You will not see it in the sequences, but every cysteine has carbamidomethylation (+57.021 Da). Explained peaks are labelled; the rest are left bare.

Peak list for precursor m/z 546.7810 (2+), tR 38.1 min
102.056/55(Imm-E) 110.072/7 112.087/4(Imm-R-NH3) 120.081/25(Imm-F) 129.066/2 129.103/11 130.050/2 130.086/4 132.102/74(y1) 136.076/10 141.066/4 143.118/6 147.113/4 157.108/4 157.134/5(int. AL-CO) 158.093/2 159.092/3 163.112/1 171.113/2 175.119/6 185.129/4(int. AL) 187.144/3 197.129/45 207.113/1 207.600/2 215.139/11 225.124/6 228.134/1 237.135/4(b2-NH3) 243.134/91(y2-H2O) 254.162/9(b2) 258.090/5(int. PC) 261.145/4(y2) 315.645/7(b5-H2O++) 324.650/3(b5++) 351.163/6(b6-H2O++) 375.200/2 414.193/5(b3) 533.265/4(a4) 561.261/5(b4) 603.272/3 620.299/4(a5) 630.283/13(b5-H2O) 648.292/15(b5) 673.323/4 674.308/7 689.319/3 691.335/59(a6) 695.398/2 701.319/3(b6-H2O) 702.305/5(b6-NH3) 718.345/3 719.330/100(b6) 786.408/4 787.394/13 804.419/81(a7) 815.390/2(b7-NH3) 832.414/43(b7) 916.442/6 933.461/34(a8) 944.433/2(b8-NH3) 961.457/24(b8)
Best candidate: RPCFSALEL
Certainty: high, 99%
Molecular formula: C48H77N13O14S
Calculated mass: 1091.5434 Da
Precursor mass error: +3.7 ppm
Explained intensity: 79%
Bonds covered: 7 of 8
Observed mass: 1091.547 Da
Termini: one end was not made by the enzyme

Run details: The sample comes from Equus caballus. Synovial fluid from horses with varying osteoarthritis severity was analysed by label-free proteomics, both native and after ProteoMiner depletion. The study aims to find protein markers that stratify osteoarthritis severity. Sample conditions: material: synovial fluid; extract: native (no depletion). Cleavage enzyme: trypsin. Instrument of acquisition: Q Exactive.